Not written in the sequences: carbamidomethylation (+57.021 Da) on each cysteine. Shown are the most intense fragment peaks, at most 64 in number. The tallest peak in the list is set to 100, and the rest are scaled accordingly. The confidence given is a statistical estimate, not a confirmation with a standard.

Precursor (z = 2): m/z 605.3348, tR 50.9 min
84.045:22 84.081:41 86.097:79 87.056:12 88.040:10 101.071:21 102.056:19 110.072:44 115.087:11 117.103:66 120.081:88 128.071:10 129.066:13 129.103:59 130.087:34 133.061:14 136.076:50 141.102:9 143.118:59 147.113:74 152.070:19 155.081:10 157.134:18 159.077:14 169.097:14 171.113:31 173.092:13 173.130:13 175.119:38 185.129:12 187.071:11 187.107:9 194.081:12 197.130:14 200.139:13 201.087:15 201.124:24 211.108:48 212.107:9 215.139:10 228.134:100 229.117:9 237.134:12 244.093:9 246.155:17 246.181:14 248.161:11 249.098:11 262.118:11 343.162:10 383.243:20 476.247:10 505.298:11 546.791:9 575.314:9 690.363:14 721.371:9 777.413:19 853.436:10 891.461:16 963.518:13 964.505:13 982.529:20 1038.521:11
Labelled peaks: nothing assigned
Best candidate: unidentified

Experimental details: Species in the dataset: Caenorhabditis elegans and Homo sapiens. Peptides were generated by digestion with trypsin. Setup: Q Exactive HF, HCD.